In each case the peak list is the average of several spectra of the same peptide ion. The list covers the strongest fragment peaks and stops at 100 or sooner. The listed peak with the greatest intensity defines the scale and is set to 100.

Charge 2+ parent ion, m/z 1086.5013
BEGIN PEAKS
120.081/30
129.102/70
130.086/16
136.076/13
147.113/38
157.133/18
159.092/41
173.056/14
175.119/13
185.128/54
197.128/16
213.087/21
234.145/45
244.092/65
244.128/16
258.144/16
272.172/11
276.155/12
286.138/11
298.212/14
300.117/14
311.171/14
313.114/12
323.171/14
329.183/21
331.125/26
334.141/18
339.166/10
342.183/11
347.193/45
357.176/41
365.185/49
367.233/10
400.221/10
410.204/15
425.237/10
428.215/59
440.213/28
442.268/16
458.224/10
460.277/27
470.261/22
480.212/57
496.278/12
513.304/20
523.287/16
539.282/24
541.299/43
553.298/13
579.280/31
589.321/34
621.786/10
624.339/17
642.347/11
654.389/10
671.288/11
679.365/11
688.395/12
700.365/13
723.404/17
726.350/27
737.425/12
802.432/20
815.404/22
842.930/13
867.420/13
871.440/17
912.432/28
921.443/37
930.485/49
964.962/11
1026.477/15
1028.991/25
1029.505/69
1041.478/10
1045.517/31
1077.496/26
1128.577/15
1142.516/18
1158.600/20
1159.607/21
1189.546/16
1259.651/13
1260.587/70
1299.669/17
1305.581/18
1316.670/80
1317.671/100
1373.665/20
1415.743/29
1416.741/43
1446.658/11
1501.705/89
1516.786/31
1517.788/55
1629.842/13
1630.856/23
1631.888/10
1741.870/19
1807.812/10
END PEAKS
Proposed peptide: DGASPDKPVYTEWFVDMSK
Reliability: high, 99%
Modified residues: none; Calculated monoisotopic mass: 2170.9881 Da; Matched intensity: 40%; Cleavages seen: 16 of 18; Source protein: Crotonobetainyl-CoA reductase (caiA, P60584); Residues: 171-189; Stretches of unproven order: P5-D6, P8-V9
Explained peaks: y1 (147.113), y2 (234.145), y3 (365.185), y4 (480.212), y5 (579.280), y6 (726.350), y7 (912.432), y8 (1041.478), y9 (1142.516), y10 (1305.581), y12 (1501.705), y13 2+ (815.404), y15 2+ (921.443), y16 2+ (964.962), y18 2+ (1028.991), b2 (173.056), b3 (244.092), b4 (331.125), b9 (867.420), b12 (1260.587), b13 (1446.658), b16 (1807.812), y1-H2O (129.102), y1-NH3 (130.086), b4-H2O (313.114), b12-H2O 2+ (621.786), p-H2O 2+ (1077.496), int SPD (300.117), int SPDK (428.215), int PDKPVY (700.365), immonium F (120.081), immonium Y (136.076), immonium W (159.092)

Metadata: Sample from Escherichia coli. The peptide ions were fragmented by HCD.